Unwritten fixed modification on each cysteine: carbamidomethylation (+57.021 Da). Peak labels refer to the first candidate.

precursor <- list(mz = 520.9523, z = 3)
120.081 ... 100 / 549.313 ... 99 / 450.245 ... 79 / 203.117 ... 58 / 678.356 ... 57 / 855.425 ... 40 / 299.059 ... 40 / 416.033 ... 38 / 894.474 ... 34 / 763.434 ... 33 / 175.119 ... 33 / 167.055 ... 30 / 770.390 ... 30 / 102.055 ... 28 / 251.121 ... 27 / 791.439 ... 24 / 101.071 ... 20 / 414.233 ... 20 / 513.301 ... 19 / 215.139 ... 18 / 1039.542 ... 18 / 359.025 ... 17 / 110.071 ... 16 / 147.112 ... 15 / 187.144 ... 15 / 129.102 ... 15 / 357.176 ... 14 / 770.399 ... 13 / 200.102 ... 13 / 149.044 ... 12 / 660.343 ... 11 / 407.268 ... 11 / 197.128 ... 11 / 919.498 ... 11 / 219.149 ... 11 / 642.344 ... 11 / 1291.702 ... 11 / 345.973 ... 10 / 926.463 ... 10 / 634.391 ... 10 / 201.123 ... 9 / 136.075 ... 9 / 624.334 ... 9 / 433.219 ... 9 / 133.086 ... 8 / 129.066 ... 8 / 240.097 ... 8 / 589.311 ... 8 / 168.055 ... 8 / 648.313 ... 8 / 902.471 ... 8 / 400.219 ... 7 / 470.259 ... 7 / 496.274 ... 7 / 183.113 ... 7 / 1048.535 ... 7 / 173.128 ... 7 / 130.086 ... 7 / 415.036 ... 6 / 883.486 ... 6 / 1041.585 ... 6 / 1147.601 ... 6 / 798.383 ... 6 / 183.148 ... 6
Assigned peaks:
175.119	y1
450.245	y3
549.313	y4
678.356	y5
791.439	y6
919.498	y7
1048.535	y8
1147.601	y9
215.139	b2
414.233	b4
513.301	b5
642.344	b6
770.399	b7
883.486	b8
433.219	y3-NH3
660.343	y5-H2O
902.471	y7-NH3
197.128	b2-H2O
496.274	b5-NH3
624.334	b6-H2O
187.144	a2
200.102	internal AQ
357.176	internal QVE
400.219	internal TAQV
470.259	internal VEQL
101.071	imm. Q
102.055	imm. E
120.081	imm. F
Likeliest peptide: LTAQVEQLEVFQR
Confidence: 99%
Other contenders: none
Mods: none
Chemical formula: C69H113N19O22
Intensity explained: 53%
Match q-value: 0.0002
From protein: Nuclear mitotic apparatus protein 1 (NUMA1, Q14980)
Residues: 1533-1545
Taxon: Homo sapiens
Order not fixed by the main ion series: L1-T2, A3-Q4, F11-Q12

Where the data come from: The biological material was derived from Homo sapiens. Proteolysis was carried out with trypsin. MS used: Q Exactive. The software merged each recognised isotope cluster into one peak at charge 1.